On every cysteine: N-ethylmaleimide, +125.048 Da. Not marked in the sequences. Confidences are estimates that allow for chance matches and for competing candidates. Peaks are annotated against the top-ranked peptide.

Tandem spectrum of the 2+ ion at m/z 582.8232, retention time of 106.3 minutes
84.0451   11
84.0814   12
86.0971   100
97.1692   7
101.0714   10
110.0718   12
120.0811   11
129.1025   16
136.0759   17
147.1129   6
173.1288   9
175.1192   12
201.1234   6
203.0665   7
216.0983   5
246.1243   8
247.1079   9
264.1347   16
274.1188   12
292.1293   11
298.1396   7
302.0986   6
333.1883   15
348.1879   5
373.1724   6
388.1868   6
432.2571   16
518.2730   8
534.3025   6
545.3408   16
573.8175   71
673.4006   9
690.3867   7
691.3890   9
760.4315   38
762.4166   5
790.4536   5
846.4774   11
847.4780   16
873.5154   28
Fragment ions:
- immonium Q-NH3, 84.0451
- immonium L/I, 86.0971
- a1, 101.0714
- immonium Y, 136.0759
- internal IS-CO, 173.1288
- y1, 175.1192
- internal IS, 201.1234
- internal SQ, 216.0983
- a2, 264.1347
- b2-H2O, 274.1188
- b2, 292.1293
- y3, 333.1883
- b3-NH3, 388.1868
- y4, 432.2571
- y5, 545.3408
- prec-H2O^2, 573.8175
- y6, 673.4006
- y7, 760.4315
- y8, 873.5154
Best hit: QYISQLVASR
Certainty: near certain, 99%
Modified residues: none
Elemental formula: C51H85N15O16
Share of listed intensity explained: 70%
Backbone bonds with an ion: 7 of 9
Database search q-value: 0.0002
Measured neutral mass: 1163.632 Da
Stretches of unproven order: Q1-Y2, A8-S9

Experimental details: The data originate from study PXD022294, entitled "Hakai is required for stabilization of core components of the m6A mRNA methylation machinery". The sample was obtained from Drosophila melanogaster. Sample conditions: strain: S2R+; material: cells; genotype: control knockdown (lacZ dsRNA). The peptides come from proteins digested with trypsin. Instrument and fragmentation method: Q Exactive Plus, HCD.